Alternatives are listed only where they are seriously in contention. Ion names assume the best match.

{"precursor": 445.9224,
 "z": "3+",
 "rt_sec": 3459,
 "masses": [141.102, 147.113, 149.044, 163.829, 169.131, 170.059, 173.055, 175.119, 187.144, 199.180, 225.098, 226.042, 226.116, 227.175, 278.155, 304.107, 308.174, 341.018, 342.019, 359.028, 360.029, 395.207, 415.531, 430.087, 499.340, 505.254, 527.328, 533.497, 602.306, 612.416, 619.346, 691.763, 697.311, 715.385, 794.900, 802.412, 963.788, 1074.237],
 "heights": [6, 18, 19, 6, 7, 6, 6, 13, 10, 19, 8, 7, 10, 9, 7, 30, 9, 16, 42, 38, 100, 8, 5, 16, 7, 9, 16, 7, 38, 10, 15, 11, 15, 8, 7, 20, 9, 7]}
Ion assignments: 175.119 -> y1 +R, 505.254 -> y4 +SWG, 602.306 -> y5 +P, 715.385 -> y6 +L, 802.412 -> y7 +S, 227.175 -> b2 +LL, 199.180 -> a2
Leading candidate: LLAVHSLPSWGR (prob. 99%)
Chemical formula: C62H98N18O15; Calculated monoisotopic mass: 1334.7459 Da; Backbone bonds with an ion: 6 of 11; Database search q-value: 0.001; Protein match: E3 ubiquitin-protein ligase RNF31 (RNF31, E1BMK3); Location: 645-656; Residues whose order the peaks leave open: A3-H5, S9-G11

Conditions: Taxonomy: Bos taurus. Experimental condition: material: anterior pituitary; treatment: high plane of nutrition; time: 21 weeks of age. Digested with trypsin. Note that the data were acquired on Q Exactive HF with HCD fragmentation.